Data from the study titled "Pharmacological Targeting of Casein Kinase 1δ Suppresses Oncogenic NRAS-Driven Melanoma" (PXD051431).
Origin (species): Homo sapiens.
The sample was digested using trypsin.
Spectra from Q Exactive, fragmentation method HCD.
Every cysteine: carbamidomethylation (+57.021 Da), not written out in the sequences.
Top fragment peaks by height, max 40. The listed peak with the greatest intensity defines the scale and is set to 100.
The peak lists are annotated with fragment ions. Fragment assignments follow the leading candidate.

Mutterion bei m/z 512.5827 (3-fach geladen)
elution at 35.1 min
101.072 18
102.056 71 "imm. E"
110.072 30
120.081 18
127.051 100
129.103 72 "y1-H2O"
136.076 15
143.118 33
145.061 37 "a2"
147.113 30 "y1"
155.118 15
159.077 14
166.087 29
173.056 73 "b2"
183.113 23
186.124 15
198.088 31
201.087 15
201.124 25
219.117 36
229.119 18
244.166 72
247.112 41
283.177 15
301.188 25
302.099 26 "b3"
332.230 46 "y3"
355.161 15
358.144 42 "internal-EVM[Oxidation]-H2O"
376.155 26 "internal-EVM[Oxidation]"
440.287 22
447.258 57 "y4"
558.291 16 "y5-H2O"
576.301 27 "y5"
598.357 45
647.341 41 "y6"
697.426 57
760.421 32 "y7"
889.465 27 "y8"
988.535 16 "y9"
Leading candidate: GDEVM[Oxidation]VELAEN[Deamidated]GKK
Match probability: 0.99
Molecular formula: C63H106N16O26S; Theoretical neutral mass: 1534.7185 Da; Precursor mass error: +5.1 ppm; From protein: Myosin-10 (MYH10, P35580); Location: 55-68; Order taken from the database: G1-D2, V4-M5, G12-K13